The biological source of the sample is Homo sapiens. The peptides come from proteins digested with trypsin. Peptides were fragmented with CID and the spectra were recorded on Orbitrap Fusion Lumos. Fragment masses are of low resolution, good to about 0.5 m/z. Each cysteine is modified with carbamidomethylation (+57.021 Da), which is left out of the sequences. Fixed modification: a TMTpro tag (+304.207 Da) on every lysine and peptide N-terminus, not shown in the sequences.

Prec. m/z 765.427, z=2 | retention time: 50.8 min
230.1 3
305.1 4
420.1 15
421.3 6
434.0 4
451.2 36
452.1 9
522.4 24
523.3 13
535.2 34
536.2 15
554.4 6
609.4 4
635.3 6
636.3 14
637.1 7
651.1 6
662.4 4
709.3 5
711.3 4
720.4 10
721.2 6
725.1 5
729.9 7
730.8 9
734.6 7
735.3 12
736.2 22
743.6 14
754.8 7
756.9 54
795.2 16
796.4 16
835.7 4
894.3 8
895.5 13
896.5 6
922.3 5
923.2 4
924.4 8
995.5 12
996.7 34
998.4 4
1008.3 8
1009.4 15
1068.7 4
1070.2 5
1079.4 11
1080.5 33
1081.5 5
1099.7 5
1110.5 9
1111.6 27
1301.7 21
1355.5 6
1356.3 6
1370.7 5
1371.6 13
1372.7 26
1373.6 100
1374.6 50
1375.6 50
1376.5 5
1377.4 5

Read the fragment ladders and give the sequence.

Neutral precursor mass: 1528.839 Da, from m/z 765.427 at charge 2+.

Stepping through the y ions from the C-terminus, beginning from water plus a proton (19.018):
y1 451.2: +432.2 = K(+304.21)
y2 522.4: +71.2 = A
y3 635.3: +112.9 = L/I
y? 995.5: +360.2 = an unassigned stretch
y? 1110.5: +115.0 = D
Going from the last y ion to the whole peptide (MH+): 419.3 = D with the terminal +304.21

We read the b series from the N-terminus, starting from a proton (1.007):
b1 420.1: +419.1 = D with the terminal +304.21
b2 535.2: +115.1 = D
b3 636.3: +101.1 = T
b4 735.3: +99.0 = V
b5 895.5: +160.2 = C(+57.02)
b7 1079.4: +183.9 = a gap that could be A + L/I, or P + S
From the final b ion to the full peptide (MH+, water subtracted): 432.4 = K(+304.21)

Sequence matched: DDTVCLAK (theoretical mass 1528.842 Da). The masses do not tell L from I, so that choice is not read from the ladders.

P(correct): 99%
Identified fragments:
mz,ion
420.1,b1+
421.3,b1+ isotope
451.2,y1+
452.1,y1+ isotope
522.4,y2+
535.2,b2+
536.2,b2+ isotope
635.3,y3+
636.3,b3+
637.1,b3+ isotope
735.3,b4+
895.5,b5+
896.5,b5+ isotope
995.5,y6+
1079.4,b7+
1110.5,y7+